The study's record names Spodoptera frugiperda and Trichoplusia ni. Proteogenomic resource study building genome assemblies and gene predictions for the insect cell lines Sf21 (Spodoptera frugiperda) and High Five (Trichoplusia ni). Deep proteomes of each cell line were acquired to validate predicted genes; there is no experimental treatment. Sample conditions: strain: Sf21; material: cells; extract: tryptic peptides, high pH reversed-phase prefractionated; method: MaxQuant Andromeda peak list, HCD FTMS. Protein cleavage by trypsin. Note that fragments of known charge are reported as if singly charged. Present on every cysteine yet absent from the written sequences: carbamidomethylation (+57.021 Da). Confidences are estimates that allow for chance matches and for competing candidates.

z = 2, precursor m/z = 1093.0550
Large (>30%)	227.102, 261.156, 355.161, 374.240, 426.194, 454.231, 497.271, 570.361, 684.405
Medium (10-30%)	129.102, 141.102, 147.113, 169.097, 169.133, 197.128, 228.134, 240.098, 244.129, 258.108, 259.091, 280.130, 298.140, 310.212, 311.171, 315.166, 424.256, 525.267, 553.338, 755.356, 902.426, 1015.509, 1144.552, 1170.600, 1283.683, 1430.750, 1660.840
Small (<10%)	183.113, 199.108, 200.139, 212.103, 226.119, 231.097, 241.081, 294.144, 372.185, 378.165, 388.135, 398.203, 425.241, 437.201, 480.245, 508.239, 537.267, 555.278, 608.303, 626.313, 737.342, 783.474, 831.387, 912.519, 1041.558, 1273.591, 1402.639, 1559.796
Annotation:
| m/z | ion |
|---|---|
| 129.102 | y1-H2O |
| 141.102 | a2 |
| 147.113 | y1 |
| 169.097 | b2 |
| 169.133 | int. PV-CO |
| 197.128 | int. PV |
| 199.108 | int. PE-CO |
| 200.139 | int. QV-CO |
| 212.103 | int. NP |
| 227.102 | int. PE |
| 228.134 | int. QV |
| 231.097 | int. TE |
| 240.098 | int. EQ-H2O |
| 241.081 | int. EE-H2O |
| 244.129 | y2-NH3 |
| 258.108 | int. EQ |
| 259.091 | int. EE |
| 261.156 | y2 |
| 280.130 | b3-H2O |
| 298.140 | b3 |
| 310.212 | int. PVL |
| 311.171 | int. VNP |
| 355.161 | int. PEQ |
| 374.240 | y3 |
| 378.165 | int. TEF |
| 388.135 | int. EEE |
| 398.203 | a4 |
| 424.256 | int. NPVL |
| 426.194 | b4 |
| 454.231 | int. PEQV |
| 497.271 | a5 |
| 508.239 | b5-NH3 |
| 525.267 | b5 |
| 553.338 | y5-NH3 |
| 555.278 | int. PEQVT |
| 570.361 | y5 |
| 608.303 | b6-H2O |
| 626.313 | b6 |
| 684.405 | y6 |
| 737.342 | b7-H2O |
| 755.356 | b7 |
| 783.474 | y7 |
| 902.426 | b8 |
| 912.519 | y8 |
| 1015.509 | b9 |
| 1041.558 | y9 |
| 1144.552 | b10 |
| 1170.600 | y10 |
| 1273.591 | b11 |
| 1283.683 | y11 |
| 1402.639 | b12 |
| 1430.750 | y12 |
| 1559.796 | y13 |
| 1660.840 | y14 |
Top candidate: APEQVTEFIEEEVNPVLNK - 0.99
Modifications: none; Theoretical neutral mass: 2184.0950 Da; Bonds covered: 16 of 18; Measured neutral mass: 2184.095 Da; Residues whose order the peaks leave open: A1-P2, P15-V16